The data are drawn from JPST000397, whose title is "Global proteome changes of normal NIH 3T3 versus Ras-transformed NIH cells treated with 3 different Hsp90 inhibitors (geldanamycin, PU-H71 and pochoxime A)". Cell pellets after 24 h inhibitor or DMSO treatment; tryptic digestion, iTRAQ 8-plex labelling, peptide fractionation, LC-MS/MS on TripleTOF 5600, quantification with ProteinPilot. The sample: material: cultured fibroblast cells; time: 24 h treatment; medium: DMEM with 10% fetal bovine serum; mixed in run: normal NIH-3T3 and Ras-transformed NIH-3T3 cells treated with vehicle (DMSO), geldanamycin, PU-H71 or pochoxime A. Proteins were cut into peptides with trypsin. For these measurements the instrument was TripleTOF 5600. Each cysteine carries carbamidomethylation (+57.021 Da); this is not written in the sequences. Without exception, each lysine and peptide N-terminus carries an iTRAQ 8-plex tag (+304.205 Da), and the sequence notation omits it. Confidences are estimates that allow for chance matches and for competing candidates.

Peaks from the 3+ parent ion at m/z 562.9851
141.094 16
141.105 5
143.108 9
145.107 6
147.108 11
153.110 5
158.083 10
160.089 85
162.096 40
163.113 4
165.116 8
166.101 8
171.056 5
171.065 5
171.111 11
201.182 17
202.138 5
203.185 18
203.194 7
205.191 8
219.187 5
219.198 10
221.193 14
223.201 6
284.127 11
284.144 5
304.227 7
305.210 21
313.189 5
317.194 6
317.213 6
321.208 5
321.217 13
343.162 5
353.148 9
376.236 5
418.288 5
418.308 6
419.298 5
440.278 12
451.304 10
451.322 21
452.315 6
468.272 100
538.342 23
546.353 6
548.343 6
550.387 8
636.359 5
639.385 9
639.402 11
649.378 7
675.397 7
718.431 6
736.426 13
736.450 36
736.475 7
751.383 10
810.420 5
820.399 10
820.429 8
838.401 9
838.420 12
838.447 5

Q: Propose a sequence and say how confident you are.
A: YPADSLPTSK
Estimated confidence: almost certain, 99%
Alternatives: nothing close

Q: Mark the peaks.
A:
mz,ion
305.210,cleaved tag
440.278,a1
451.322,y1
468.272,b1
538.342,y2
636.359,b3
639.402,y3
718.431,y4-H2O
736.450,y4
751.383,b4
810.420,a5
820.429,b5-H2O
838.420,b5

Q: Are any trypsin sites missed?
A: No.

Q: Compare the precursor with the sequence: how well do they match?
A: theoretical_mz=562.9889; error=-6.8 ppm.

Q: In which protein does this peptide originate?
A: Lysocardiolipin acyltransferase 1 (Lclat1, Q3UN02), residues 250 to 259.

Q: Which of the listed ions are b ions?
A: b1, b3, b4 and b5.